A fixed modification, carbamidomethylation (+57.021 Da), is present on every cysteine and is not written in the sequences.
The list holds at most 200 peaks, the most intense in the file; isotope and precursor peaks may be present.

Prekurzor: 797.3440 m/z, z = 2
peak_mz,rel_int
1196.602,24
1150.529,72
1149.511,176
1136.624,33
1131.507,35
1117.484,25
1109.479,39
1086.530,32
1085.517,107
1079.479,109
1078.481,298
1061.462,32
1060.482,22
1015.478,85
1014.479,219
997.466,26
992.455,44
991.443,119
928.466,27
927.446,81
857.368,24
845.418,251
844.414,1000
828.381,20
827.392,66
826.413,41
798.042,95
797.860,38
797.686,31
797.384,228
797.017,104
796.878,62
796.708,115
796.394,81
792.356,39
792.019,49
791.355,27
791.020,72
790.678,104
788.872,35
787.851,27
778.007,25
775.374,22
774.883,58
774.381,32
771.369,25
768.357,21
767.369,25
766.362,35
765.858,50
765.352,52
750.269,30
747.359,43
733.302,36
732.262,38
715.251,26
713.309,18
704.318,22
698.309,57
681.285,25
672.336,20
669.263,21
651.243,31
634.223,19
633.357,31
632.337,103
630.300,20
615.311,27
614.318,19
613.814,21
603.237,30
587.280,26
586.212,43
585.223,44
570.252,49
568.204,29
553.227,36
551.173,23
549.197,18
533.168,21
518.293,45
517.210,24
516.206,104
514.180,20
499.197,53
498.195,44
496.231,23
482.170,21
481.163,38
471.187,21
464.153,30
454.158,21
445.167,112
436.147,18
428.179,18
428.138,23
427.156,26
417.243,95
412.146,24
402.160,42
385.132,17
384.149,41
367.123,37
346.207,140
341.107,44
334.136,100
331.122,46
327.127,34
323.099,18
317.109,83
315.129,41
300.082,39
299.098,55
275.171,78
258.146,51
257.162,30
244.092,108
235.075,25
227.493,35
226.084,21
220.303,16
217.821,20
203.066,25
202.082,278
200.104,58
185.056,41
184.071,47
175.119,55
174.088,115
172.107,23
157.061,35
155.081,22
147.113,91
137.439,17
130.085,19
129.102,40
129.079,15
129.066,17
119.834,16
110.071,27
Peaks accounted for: 147.113 is y1 +K, 275.171 is y2 +Q, 346.207 is y3 +A, 417.243 is y4 +A, 518.293 is y5 +T, 632.337 is y6 +N, 747.359 is y7 +D, 844.414 is y8 +P, 991.443 is y9 +M[Oxidation], 496.231 is y9(2+), 1078.481 is y10 +S, 1149.511 is y11 +A, 202.082 is b2 +NS, 317.109 is b3 +D, 445.167 is b4 +Q, 516.206 is b5 +A, 603.237 is b6 +S, 750.269 is b7 +M[Oxidation], 129.102 is y1-18, 130.085 is y1-17, 257.162 is y2-18, 258.146 is y2-17, 615.311 is y6-17, 826.413 is y8-18, 827.392 is y8-17, 927.446 is y9-64, 1014.479 is y10-64, 1060.482 is y10-18, 1061.462 is y10-17, 1085.517 is y11-64, 1131.507 is y11-18, 184.071 is b2-18, 185.056 is b2-17, 299.098 is b3-18, 300.082 is b3-17, 427.156 is b4-18, 428.138 is b4-17, 498.195 is b5-18, 585.223 is b6-18, 586.212 is b6-17, 732.262 is b7-18, 174.088 is a2, 172.107 is internal QA-28, 200.104 is internal QA, 203.066 is internal SD, 235.075 is internal SM[Oxidation], 244.092 is internal DQ, 315.129 is internal DQA, 327.127 is internal PDN, 331.122 is internal SDQ, 402.160 is internal SDQA, 428.179 is internal PDNT, 570.252 is internal PDNTAA, 517.210 is b5 iso1, 845.418 is y8 iso1, 992.455 is y9 iso1, 1015.478 is y10-64 iso1, 1079.479 is y10 iso1, 1086.530 is y11-64 iso1
Best match: NSDQASM[Oxidation]PDNTAAQK
How sure: secure, 99%
Formula: C61H100N20O28S
Intensity explained: 63%
Cleavages seen: 13 of 14
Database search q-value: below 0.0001
Neutral mass: 1592.673 Da
Residues whose order the peaks leave open: N1-S2

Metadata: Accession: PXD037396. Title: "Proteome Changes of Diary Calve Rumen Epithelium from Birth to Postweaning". The sample derives from Bos taurus. Experimental condition: strain: Holstein; material: rumen epithelium. Proteins were proteolysed with trypsin. The peptide ions were fragmented by HCD; the mass spectrometer was Q Exactive HF.